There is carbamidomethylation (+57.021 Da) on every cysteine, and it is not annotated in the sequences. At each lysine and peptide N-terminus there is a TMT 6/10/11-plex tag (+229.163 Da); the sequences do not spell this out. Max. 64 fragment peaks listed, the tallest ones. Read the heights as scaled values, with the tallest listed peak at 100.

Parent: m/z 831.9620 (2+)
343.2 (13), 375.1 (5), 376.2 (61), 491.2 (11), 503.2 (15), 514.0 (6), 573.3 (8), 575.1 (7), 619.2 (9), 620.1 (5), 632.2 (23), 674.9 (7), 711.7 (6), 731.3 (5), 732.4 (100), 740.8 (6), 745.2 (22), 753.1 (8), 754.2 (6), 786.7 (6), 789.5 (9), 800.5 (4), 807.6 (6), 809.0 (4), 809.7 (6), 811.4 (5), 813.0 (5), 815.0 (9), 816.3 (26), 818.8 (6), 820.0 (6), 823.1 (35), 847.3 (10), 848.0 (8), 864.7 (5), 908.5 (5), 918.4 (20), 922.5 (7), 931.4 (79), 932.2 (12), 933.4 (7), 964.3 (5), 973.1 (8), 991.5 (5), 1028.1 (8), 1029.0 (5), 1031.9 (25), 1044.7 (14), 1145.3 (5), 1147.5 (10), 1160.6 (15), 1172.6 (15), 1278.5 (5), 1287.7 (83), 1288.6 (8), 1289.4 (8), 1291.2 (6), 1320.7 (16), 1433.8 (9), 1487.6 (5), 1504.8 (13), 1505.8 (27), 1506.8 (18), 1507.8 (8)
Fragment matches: 376.2 y1 +K | 491.2 y2 +D | 619.2 y3 +Q | 732.4 y4 +L | 847.3 y5 +D | 918.4 y6 +A | 1160.6 y8 +EL | 1320.7 y9 +C | 343.2 b1 +L | 503.2 b2 +C | 632.2 b3 +E | 816.3 b5 +LA | 931.4 b6 +D | 1172.6 b8 +LQ | 1287.7 b9 +D | 823.1 prec-H2O 2+ | 1288.6 b9 13C
Match: LCELADLQDK (very strong)
Mods: only the fixed ones | Molecular formula: C66[13C]8H125N15[15N]2O23S | Matched intensity: 58% | Backbone bonds with an ion: 9 of 9 | Protein match: T-complex protein 1 subunit alpha (TCP1, P17987) | Location: 75-84 | Taxon: Homo sapiens | Measured neutral mass: 1661.909 Da | Specificity: one end was not made by the enzyme | Order not shown by the fragments: none

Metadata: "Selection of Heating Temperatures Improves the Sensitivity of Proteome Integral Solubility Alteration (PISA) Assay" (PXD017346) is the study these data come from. The sample material stems from Homo sapiens. The sample: material: cell line lysate. Cleaved with trypsin. Acquisition details: instrument Orbitrap Fusion, fragmentation CID. Fragment tolerance: 0.5 m/z.